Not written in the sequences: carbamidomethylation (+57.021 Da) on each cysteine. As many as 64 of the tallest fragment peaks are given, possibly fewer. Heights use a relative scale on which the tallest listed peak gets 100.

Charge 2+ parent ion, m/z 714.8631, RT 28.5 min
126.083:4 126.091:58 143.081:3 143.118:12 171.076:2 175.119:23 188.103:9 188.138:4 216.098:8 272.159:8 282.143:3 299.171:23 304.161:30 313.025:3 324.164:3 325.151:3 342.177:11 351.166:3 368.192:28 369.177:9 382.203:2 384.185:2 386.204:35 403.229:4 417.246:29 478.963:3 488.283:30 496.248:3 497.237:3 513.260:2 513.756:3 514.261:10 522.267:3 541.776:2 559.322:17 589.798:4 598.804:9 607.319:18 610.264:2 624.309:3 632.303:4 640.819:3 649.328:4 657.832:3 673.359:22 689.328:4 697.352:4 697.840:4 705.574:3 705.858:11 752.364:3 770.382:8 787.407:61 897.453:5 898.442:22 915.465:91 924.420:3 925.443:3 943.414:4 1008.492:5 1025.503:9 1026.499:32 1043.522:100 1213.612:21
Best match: NTK(+42.01)QQNNAALER (almost certain, 98%)
Precursor mass error: -0.0 ppm | Explained intensity: 86% | Bonds covered: 10 of 11 | Protein's organism: Homo sapiens
Annotated peaks:
126.083 4 ?
126.091 58 imm(K(ac)-NH3)
143.081 3 internal-AA
143.118 12 imm(K(ac))
171.076 2 ?
175.119 23 y1
188.103 9 a2
188.138 4 ?
216.098 8 b2
272.159 8 internal-TK(+42.01)
282.143 3 ?
299.171 23 internal-K(+42.01)Q
304.161 30 y2
313.025 3 ?
324.164 3 ?
325.151 3 ?
342.177 11 ?
351.166 3 ?
368.192 28 b3-H2O
369.177 9 b3-NH3
382.203 2 ?
384.185 2 ?
386.204 35 b3
403.229 4 ?
417.246 29 y3
478.963 3 ?
488.283 30 y4
496.248 3 b4-H2O
497.237 3 b4-NH3
513.260 2 y9-H2O++
513.756 3 y9-NH3++
514.261 10 b4
522.267 3 y9++
541.776 2 ?
559.322 17 y5
589.798 4 ?
598.804 9 y10-NH3++
607.319 18 y10++
610.264 2 ?
624.309 3 b5-H2O
632.303 4 ?
640.819 3 ?
649.328 4 y11-NH3++
657.832 3 ?
673.359 22 y6
689.328 4 ?
697.352 4 ?
697.840 4 ?
705.574 3 ?
705.858 11 p-H2O++
752.364 3 ?
770.382 8 y7-NH3
787.407 61 y7
897.453 5 y8-H2O
898.442 22 y8-NH3
915.465 91 y8
924.420 3 b8-NH3
925.443 3 ?
943.414 4 ?
1008.492 5 ?
1025.503 9 y9-H2O
1026.499 32 y9-NH3
1043.522 100 y9
1213.612 21 ?

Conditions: Sample origin: Homo sapiens. The peptides result from digestion with trypsin. The fragmentation method was HCD.